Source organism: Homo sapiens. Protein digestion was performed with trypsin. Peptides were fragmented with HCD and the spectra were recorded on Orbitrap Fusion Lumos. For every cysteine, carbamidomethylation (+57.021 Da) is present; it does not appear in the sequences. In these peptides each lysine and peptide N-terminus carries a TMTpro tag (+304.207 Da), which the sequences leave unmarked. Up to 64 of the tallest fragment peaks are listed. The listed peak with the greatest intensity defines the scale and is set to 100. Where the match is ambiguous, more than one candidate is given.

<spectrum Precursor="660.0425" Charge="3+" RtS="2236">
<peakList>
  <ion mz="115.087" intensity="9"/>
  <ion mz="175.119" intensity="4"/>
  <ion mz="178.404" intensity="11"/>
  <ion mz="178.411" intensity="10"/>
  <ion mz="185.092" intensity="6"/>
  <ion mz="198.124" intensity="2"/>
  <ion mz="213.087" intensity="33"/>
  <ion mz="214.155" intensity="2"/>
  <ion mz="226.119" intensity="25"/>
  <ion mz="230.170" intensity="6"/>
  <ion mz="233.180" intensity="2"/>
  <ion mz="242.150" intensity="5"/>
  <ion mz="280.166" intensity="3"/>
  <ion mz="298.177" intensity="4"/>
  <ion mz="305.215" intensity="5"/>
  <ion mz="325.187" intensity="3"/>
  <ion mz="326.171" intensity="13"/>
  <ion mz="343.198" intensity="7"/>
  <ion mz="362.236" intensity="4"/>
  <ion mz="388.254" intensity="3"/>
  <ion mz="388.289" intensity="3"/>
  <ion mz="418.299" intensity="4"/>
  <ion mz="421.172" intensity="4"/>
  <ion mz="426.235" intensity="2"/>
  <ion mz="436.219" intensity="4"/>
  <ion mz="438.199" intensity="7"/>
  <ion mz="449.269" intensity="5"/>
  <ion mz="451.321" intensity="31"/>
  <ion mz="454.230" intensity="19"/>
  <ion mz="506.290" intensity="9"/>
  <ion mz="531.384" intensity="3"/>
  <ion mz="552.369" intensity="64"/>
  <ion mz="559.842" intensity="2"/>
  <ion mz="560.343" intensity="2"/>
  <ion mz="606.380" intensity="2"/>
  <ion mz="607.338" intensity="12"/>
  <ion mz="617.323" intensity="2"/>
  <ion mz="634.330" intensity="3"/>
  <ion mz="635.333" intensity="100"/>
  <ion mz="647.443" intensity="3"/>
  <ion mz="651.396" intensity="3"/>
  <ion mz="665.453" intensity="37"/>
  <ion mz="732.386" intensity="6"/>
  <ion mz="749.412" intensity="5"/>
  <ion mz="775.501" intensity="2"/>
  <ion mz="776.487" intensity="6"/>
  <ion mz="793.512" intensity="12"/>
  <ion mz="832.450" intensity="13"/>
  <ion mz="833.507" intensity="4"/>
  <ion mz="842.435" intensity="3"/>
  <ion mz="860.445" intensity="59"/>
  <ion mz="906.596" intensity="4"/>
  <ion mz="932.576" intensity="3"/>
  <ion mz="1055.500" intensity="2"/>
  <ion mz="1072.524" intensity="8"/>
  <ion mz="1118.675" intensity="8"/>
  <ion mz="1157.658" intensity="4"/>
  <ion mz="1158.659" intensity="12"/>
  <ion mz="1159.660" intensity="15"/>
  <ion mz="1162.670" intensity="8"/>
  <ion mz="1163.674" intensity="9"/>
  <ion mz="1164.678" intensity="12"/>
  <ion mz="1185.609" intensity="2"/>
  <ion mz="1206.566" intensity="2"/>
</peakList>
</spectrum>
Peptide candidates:
  GSGEPQPDLQLTK - confident
Chemical formula: C74[13C]14H146N18[15N]4O28 | Precursor error: +1.4 ppm | Explained intensity: 78% | Bond coverage: 11 of 12 | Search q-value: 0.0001 | Neutral mass: 1977.106 Da | Order taken from the database: P7-D8
Explained peaks: 185.092 = internal-PD-CO; 198.124 = internal-PQ-CO; 213.087 = internal-PD; 214.155 = internal-LQ-CO; 226.119 = internal-PQ; 242.150 = internal-LQ; 305.215 = cleaved tag; 325.187 = internal-QLT-H2O; 326.171 = internal-PDL; 343.198 = internal-QLT; 362.236 = b1+; 388.254 = y4-H2O++; 438.199 = internal-PQPD; 449.269 = b2+; 451.321 = y1+; 454.230 = internal-QPDL; 506.290 = b3+; 552.369 = y2+; 559.842 = y7++; 560.343 = y7++ M+1; 607.338 = a4+; 617.323 = b4-H2O+; 635.333 = b4+; 647.443 = y3-H2O+; 665.453 = y3+; 732.386 = b5+; 775.501 = y4-H2O+; 776.487 = y4-NH3+; 793.512 = y4+; 832.450 = a6+; 842.435 = b6-H2O+; 860.445 = b6+; 906.596 = y5+; 1055.500 = b8-NH3+; 1072.524 = b8+; 1118.675 = y7+; 1185.609 = b9+